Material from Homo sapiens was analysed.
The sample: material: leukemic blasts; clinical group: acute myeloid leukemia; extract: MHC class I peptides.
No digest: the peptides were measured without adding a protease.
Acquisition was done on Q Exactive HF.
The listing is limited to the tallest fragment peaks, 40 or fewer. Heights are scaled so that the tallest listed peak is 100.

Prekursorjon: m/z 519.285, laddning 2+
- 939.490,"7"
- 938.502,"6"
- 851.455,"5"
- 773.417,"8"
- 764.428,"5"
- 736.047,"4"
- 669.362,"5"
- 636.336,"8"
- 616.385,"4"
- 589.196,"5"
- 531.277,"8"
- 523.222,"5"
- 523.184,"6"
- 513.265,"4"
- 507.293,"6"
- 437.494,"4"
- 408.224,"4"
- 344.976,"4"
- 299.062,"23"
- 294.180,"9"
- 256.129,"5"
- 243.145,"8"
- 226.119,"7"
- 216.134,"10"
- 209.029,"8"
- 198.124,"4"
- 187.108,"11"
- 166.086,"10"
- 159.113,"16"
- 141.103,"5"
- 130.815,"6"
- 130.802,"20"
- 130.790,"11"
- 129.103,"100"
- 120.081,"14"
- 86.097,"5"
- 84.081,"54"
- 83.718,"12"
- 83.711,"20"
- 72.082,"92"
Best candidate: VSSKEVNKF [0.99]
Modified residues: none; Calculated mass: 1036.5553 Da; Explained intensity: 47%; Bonds covered: 8 of 8; Taxon: Homo sapiens; Measured neutral mass: 1036.555 Da; Residues whose order the peaks leave open: none
Marked peaks: 72.08 imm V; 84.08 imm K-NH3; 120.08 imm F; 159.11 a2; 166.09 y1; 187.11 b2; 256.13 b3-H2O; 294.18 y2; 408.22 y3; 507.29 y4; 513.27 b5-H2O; 531.28 b5; 636.34 y5; 764.43 y6; 851.46 y7; 938.50 y8